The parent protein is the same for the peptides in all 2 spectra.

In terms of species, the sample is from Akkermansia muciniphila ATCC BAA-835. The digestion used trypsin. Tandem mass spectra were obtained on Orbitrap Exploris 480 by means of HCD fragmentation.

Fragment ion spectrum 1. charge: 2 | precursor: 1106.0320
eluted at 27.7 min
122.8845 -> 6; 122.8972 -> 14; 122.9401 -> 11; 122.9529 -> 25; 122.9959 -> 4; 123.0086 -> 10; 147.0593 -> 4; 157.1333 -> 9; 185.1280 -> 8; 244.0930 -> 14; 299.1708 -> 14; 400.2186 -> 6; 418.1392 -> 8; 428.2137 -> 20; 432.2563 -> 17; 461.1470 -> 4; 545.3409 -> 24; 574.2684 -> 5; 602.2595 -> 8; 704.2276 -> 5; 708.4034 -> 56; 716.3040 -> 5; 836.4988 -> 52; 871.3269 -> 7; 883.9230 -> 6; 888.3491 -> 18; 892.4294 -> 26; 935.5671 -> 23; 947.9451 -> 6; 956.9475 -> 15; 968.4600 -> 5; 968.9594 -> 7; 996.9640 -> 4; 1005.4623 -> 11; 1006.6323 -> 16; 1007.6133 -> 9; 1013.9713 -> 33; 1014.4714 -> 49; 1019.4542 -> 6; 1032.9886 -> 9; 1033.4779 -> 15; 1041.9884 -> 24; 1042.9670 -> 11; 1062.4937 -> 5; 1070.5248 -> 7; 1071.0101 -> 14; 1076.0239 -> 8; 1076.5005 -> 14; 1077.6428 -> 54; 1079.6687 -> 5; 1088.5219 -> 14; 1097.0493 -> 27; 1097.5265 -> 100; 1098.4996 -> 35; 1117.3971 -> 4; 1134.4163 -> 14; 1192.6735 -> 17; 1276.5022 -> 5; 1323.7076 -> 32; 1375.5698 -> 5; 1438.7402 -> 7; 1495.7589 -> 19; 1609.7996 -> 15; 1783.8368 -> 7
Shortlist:
1. ALNEC[Propionamide]NGDMDAAVKYLREK - 90%
Matched peaks: 432.2563 [y3+]; 545.3409 [y4+]; 708.4034 [y5+]; 836.4988 [y6+]; 935.5671 [y7+]; 1077.6428 [y9+]; 1192.6735 [y10+]; 1323.7076 [y11+]; 1438.7402 [y12+]; 1495.7589 [y13+]; 1609.7996 [y14+]; 1783.8368 [y15+]; 892.4294 [y15++]; 956.9475 [y16++]; 1013.9713 [y17++]; 185.1280 [b2+]; 299.1708 [b3+]; 428.2137 [b4+]; 602.2595 [b5+]; 716.3040 [b6+]; 888.3491 [b8+]; 1134.4163 [b10+]; 1276.5022 [b12+]; 1375.5698 [b13+]; 968.4600 [b17++]; 1032.9886 [b18++]; 883.9230 [y15-NH3++]; 947.9451 [y16-H2O++]; 1005.4623 [y17-NH3++]; 871.3269 [b8-NH3+]; 1117.3971 [b10-NH3+]; 157.1333 [a2+]; 400.2186 [a4+]; 574.2684 [a5+]; 1097.5265 [parent-NH3++]; 244.0930 [NE internal]; 418.1392 [NEC[Propionamide] internal]; 461.1470 [C[Propionamide]NGD internal]; 968.9594 [b17++ isotope]; 1014.4714 [y17++ isotope]

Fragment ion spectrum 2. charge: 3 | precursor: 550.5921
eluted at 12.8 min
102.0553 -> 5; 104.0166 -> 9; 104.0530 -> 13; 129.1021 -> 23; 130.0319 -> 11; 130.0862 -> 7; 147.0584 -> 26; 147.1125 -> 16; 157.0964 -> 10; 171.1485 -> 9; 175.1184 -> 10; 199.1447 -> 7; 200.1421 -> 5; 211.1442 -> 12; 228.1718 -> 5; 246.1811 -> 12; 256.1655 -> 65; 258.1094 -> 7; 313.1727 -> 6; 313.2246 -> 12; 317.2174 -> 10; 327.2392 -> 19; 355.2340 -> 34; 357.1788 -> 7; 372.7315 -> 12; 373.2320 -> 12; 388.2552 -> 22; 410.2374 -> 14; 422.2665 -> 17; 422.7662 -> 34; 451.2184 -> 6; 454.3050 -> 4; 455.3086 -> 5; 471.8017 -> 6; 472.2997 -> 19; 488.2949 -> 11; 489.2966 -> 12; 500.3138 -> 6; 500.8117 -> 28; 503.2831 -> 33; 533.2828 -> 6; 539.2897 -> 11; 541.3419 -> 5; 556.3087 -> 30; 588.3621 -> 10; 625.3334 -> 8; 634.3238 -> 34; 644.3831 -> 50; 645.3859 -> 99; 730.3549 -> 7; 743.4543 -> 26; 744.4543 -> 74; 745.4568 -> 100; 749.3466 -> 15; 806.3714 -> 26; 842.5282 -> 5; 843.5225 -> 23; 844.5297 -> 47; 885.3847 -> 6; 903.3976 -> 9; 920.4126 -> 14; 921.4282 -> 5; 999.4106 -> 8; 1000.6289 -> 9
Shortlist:
1. KALNEC[Propionamide]NGDMDAAVK - 90%
Matched peaks: 147.1125 [y1+]; 246.1811 [y2+]; 317.2174 [y3+]; 388.2552 [y4+]; 503.2831 [y5+]; 634.3238 [y6+]; 749.3466 [y7+]; 806.3714 [y8+]; 920.4126 [y9+]; 200.1421 [b2+]; 313.2246 [b3+]; 556.3087 [b5+]; 730.3549 [b6+]; 451.2184 [b8++]; 129.1021 [y1-H2O+]; 130.0862 [y1-NH3+]; 228.1718 [y2-H2O+]; 410.2374 [b4-NH3+]; 999.4106 [b9-NH3+]; 258.1094 [DAA internal]; 357.1788 [LNE internal]; 102.0553 [immonium E]; 104.0530 [immonium M]

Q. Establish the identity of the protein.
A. Elongation factor Ts (tsf, B2UPX5).

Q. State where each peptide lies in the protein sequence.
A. KALNECNGDMDAAVK (25-39), ALNECNGDMDAAVKYLREK (26-44).

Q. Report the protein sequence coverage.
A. Of 292 residues, they cover 20 (7%).